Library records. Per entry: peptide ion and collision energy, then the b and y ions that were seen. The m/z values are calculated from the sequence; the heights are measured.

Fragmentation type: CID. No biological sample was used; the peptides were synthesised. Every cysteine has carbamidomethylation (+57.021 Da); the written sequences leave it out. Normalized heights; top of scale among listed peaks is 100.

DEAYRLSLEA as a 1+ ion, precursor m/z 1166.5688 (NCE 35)
332.182 1 y(3)
419.214 1 y(4)
479.177 1 b(4)
532.298 1 y(5)
635.278 6 b(5)
688.399 2 y(6)
748.362 2 b(6)
835.394 2 b(7)
851.462 5 y(7)
922.499 41 y(8)
948.479 5 b(8)
1051.542 100 y(9)
1077.521 51 b(9)

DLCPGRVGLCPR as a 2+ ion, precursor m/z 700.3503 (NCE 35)
229.118 1 b(2)
272.172 2 y(2)
351.192 1 y(6)^2
389.149 2 b(3)
432.202 3 y(3)
486.202 1 b(4)
506.279 4 y(9)^2
543.223 1 b(5)
545.286 1 y(4)
564.768 1 b(10)^2
586.295 4 y(10)^2
602.308 4 y(5)
613.294 1 b(11)^2
642.837 100 y(11)^2
798.393 1 b(7)
855.414 1 b(8)
857.477 1 y(7)
914.499 1 y(8)
968.498 3 b(9)
1011.552 2 y(9)
1128.529 4 b(10)
1225.582 2 b(11)

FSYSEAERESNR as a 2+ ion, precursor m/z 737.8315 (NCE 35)
235.108 4 b(2)
289.162 7 y(2)
376.194 49 y(3)
398.171 7 b(3)
431.212 60 y(7)^2
485.203 9 b(4)
495.734 13 y(8)^2
505.237 59 y(4)
539.250 26 y(9)^2
550.238 13 b(9)^2
614.246 13 b(5)
620.781 52 y(10)^2
650.776 12 b(11)^2
661.338 54 y(5)
664.297 25 y(11)^2
685.283 100 b(6)
790.380 3 y(6)
814.325 8 b(7)
861.417 17 y(7)
970.427 26 b(8)
990.460 2 y(8)
1077.492 2 y(9)
1099.469 54 b(9)
1186.501 6 b(10)
1240.555 2 y(10)
1300.544 57 b(11)

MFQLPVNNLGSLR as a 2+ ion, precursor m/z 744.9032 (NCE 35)
279.116 2 b(2)
288.203 1 y(2)
330.195 1 y(6)^2
375.235 2 y(3)
387.217 1 y(7)^2
407.175 21 b(3)
432.257 4 y(4)
485.277 4 y(9)^2
520.259 20 b(4)
541.819 2 y(10)^2
545.341 2 y(5)
605.849 7 y(11)^2
617.312 2 b(5)
659.383 4 y(6)
679.383 2 y(12)^2
716.380 5 b(6)
773.426 4 y(7)
830.423 1 b(7)
872.495 3 y(8)
944.466 2 b(8)
969.548 100 y(9)
1057.550 2 b(9)
1082.632 15 y(10)
1114.571 1 b(10)
1201.603 1 b(11)
1210.690 2 y(11)
1314.688 2 b(12)
1357.759 1 y(12)

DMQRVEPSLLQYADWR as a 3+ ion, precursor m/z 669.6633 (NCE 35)
247.075 1 b(2)
274.135 1 y(4)^2
315.655 1 b(5)^2
355.666 4 y(5)^2
361.198 19 y(2)
375.133 4 b(3)
380.176 2 b(6)^2
419.696 12 y(6)^2
428.703 5 b(7)^2
472.219 8 b(8)^2
476.225 35 y(3)
476.238 35 y(7)^2
528.761 36 b(9)^2
531.234 7 b(4)
547.262 43 y(4)
576.296 14 y(9)^2
585.303 100 b(10)^2
624.822 32 y(10)^2
630.303 11 b(5)
649.332 70 b(11)^2
710.326 57 y(5)
730.864 79 b(12)^2
759.345 44 b(6)
766.382 57 b(13)^2
823.896 18 b(14)^2
838.384 58 y(6)
856.398 3 b(7)
880.958 11 y(14)^2
916.935 15 b(15)^2
943.430 6 b(8)
946.478 1 y(15)^2
951.468 15 y(7)
1056.514 16 b(9)
1064.552 3 y(8)
1151.584 3 y(9)
1169.598 6 b(10)
1248.637 1 y(10)
1297.657 3 b(11)
1460.720 1 b(12)

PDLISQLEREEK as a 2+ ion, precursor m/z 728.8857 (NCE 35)
213.087 8 b(2)
276.155 8 y(2)
326.171 32 b(3)
402.217 1 y(6)^2
405.198 2 y(3)
439.255 8 b(4)
466.246 1 y(7)^2
509.762 3 y(8)^2
526.287 7 b(5)
561.299 27 y(4)
566.304 4 y(9)^2
591.312 7 b(10)^2
622.846 100 y(10)^2
654.346 5 b(6)
655.833 17 b(11)^2
680.359 12 y(11)^2
690.342 18 y(5)
767.430 5 b(7)
803.426 18 y(6)
896.472 9 b(8)
931.484 13 y(7)
1018.516 75 y(8)
1052.573 10 b(9)
1131.600 14 y(9)
1181.616 37 b(10)
1244.684 4 y(10)
1310.659 30 b(11)
1359.711 1 y(11)